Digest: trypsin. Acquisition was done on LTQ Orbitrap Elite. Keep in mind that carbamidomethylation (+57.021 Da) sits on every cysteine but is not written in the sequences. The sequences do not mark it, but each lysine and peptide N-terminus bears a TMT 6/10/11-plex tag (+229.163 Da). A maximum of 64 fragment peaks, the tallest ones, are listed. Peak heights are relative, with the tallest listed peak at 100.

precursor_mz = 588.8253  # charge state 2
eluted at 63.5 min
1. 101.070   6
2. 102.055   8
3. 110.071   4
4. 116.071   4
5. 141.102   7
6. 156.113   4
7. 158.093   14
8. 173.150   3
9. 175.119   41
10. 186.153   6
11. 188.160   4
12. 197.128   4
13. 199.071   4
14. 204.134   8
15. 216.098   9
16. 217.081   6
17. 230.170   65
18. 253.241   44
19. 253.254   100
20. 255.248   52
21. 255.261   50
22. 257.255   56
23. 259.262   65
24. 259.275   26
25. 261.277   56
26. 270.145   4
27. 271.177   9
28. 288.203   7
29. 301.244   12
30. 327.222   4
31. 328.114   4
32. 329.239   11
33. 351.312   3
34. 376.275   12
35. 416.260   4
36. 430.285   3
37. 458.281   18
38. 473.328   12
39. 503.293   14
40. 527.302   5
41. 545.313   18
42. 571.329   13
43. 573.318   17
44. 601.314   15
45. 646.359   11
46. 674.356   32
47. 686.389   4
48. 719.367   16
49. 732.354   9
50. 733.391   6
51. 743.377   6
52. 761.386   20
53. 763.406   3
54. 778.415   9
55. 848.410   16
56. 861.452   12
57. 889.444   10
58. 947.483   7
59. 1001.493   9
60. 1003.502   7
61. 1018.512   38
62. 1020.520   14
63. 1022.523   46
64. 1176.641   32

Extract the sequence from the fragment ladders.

For precursor m/z 588.8253 and charge 2+: neutral mass 1175.636 Da.

y series, read from the C-terminus, beginning at water plus a proton (19.018):
y1 175.119: +156.101 = R
y2 288.203: +113.084 = L/I
y3 416.260: +128.057 = Q
y4 503.293: +87.033 = S
y6 719.367: +216.074 = perhaps D + T, or E + S (order unknown)
y7 848.410: +129.043 = E
MH+ - last y ion: 328.23 = V with the terminal +229.16

The b ladder begins at 1.007 (a proton) and is read from the N-terminus:
b1 329.239: +328.232 = V with the terminal +229.16
b2 458.281: +129.042 = E
b3 545.313: +87.032 = S
b4 674.356: +129.043 = E
b5 761.386: +87.030 = S
b6 889.444: +128.058 = Q
Last b ion to whole peptide (MH+, less water): 269.19 = perhaps L/I + R (order unknown)

So the match is VESESQLR, and its mass works out to 1175.635 Da. The ladders do not distinguish L from I.

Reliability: confident, 99%
Fragment annotation: cleaved tag at 230.170; y1 at 175.119; precursor at 1176.641; b4 at 674.356; b5 at 761.386; b2 at 458.281; b3 at 545.313; y7 at 848.410; y6 at 719.367; y4 at 503.293; y1-NH3 at 158.093; a1 at 301.244; a6 at 861.452; b1 at 329.239; a4 at 646.359; b6 at 889.444; y2-NH3 at 271.177; E immonium at 102.055; y2 at 288.203; Q immonium at 101.070; a5 at 733.391; b5-H2O at 743.377; b3-H2O at 527.302; y3 at 416.260; a2 at 430.285